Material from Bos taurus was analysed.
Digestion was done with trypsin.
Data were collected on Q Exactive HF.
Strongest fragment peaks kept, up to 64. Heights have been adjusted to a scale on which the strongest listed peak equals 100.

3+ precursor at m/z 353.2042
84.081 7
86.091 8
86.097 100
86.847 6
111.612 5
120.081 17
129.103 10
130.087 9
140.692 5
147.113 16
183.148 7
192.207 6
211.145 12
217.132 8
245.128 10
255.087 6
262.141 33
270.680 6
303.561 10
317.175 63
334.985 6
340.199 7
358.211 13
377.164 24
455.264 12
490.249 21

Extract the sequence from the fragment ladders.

From precursor m/z 353.2042 and charge 3+, the neutral mass comes to 1056.591 Da.

Here is the y series, read from the C-terminus and starting from water plus a proton (19.018):
y1 147.113: +128.095 = K
y2 262.141: +115.028 = D
y3 377.164: +115.023 = D
y4 490.249: +113.085 = L/I
MH+ - last y ion: 567.35 = residues left unassigned

b ladder, read from the N-terminal end, beginning with a proton (1.007):
b2 211.145: +210.138 = a gap, perhaps L/I + P
b3 358.211: +147.066 = F
b4 455.264: +97.053 = P

Joining the ladders at b 455.264 and y 490.249: 113.09 = L/I

These steps get as far as <210.138>FPLLDDK, leaving the gaps open. Leu and Ile weigh the same, so both are written L.

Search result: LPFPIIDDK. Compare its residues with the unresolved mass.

210.138 Da is LP, whose residues add up to 210.137.
Whole peptide: calculated 1056.586 Da, measured 1056.591.

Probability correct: 90%
Peak identities: 84.081 -> imm K-NH3; 86.097 -> imm L/I; 120.081 -> imm F; 129.103 -> y1-H2O; 130.087 -> y1-NH3; 147.113 -> y1; 183.148 -> a2; 211.145 -> b2; 217.132 -> PF-CO internal; 245.128 -> PF internal; 262.141 -> y2; 340.199 -> b3-H2O; 358.211 -> b3; 377.164 -> y3; 455.264 -> b4; 490.249 -> y4